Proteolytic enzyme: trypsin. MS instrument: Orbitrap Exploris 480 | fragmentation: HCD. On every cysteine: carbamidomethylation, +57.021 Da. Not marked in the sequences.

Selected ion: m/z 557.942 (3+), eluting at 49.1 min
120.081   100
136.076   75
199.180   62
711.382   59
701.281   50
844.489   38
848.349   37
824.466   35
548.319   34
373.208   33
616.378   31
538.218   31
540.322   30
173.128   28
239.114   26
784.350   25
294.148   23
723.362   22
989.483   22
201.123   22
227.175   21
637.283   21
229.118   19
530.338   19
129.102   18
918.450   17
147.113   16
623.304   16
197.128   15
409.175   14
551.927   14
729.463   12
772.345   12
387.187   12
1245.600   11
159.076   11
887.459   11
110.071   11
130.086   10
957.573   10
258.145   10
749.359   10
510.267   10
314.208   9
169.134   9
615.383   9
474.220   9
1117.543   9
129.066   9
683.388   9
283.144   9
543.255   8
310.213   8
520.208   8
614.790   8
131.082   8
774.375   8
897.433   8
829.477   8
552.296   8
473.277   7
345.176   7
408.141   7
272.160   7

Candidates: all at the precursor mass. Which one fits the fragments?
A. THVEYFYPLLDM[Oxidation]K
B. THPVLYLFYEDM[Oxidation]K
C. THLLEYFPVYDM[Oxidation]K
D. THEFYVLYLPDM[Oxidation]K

B

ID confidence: 99%
Annotation: 110.071: H immonium, 120.081: F immonium, 129.102: y1-18, 130.086: y1-17, 136.076: Y immonium, 147.113: y1, 169.134: internal PV-28, 197.128: internal PV, 239.114: b2, 294.148: y2, 310.213: internal PVL, 345.176: y3-64, 408.141: internal YED, 409.175: y3, 473.277: internal PVLY, 474.220: y4-64, 520.208: y4-18, 538.218: y4, 548.319: b5, 637.283: y5-64, 683.388: a6, 701.281: y5, 711.382: b6, 784.350: y6-64, 824.466: b7, 848.349: y6, 897.433: y7-64
Further peaks fit a co-eluting peptide: LLSLGAQANFFHPEK [z=3] - 227.175: b2, 314.208: b3, 373.208: y3, 510.267: y4, 918.450: y7, 989.483: y8, 1117.543: y9, 1245.600: y11